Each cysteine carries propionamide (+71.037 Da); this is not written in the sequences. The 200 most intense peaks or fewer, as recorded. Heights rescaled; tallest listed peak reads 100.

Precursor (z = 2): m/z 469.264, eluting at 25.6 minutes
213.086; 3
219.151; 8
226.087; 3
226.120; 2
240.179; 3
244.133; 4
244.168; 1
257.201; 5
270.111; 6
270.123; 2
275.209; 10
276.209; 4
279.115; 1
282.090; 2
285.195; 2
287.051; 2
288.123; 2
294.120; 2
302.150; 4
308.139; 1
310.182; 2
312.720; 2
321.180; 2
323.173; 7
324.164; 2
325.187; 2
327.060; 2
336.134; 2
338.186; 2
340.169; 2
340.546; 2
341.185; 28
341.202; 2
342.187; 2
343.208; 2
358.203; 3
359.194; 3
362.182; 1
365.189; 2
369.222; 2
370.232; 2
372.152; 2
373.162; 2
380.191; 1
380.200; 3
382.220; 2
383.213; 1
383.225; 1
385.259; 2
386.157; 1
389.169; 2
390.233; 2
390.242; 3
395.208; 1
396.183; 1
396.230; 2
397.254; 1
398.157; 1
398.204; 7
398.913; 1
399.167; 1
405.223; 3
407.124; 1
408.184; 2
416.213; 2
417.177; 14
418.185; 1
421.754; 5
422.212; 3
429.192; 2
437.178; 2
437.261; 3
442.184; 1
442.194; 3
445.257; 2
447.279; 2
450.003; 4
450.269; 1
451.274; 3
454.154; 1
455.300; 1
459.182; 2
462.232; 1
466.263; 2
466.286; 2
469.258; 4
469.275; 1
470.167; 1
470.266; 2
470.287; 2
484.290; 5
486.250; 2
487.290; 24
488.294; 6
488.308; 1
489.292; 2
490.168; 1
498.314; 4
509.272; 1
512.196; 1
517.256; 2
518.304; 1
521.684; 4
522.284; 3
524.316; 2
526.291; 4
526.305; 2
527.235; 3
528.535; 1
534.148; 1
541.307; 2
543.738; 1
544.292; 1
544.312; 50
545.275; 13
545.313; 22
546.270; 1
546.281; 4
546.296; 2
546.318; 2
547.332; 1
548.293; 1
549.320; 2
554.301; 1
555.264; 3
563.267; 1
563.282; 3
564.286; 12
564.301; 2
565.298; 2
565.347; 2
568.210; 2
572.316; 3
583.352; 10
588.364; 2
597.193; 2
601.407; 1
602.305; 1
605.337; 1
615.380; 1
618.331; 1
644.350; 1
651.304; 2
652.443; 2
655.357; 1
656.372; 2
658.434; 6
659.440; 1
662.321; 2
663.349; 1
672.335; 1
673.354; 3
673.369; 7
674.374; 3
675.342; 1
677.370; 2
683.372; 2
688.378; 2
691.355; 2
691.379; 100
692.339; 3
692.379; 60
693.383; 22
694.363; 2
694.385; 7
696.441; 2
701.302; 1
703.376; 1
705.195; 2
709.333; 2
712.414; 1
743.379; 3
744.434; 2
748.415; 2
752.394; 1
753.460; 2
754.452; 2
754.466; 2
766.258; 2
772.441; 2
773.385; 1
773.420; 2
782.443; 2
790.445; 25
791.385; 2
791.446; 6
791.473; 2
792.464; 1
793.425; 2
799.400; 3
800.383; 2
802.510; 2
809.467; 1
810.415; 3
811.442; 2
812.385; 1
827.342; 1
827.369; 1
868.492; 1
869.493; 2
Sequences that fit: {"FVFGPDKK": "70%", "FVGFPDKK": "25%"}
Another sequence also explains some of the peaks.
Precursor neutral mass: 936.513 Da
What each peak is (first sequence): 213.086 -> internal-PD; 219.151 -> a2; 270.111 -> internal-GPD; 275.209 -> y2; 276.209 -> y2 M+1; 302.150 -> internal-FGP; 341.185 -> internal-PDK; 342.187 -> internal-PDK M+1; 390.242 -> y3; 398.204 -> internal-GPDK; 417.177 -> internal-FGPD; 487.290 -> y4; 488.294 -> y4 M+1; 526.305 -> y5-H2O; 544.312 -> y5; 545.313 -> y5 M+1; 548.293 -> b5; 673.369 -> y6-H2O; 674.374 -> y6-H2O M+1; 691.379 -> y6; 692.379 -> y6 M+1; 693.383 -> y6 M+2; 694.385 -> y6 M+3; 772.441 -> y7-H2O; 773.420 -> y7-NH3; 790.445 -> y7; 791.446 -> y7 M+1

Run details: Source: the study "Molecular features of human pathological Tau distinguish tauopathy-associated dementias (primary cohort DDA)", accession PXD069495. The sample was sourced from Homo sapiens. The sample: material: cerebral cortex; clinical group: chronic traumatic encephalopathy; extract: sarkosyl-insoluble fraction. The proteins were cleaved with trypsin. What were the spectra measured on? timsTOF Pro.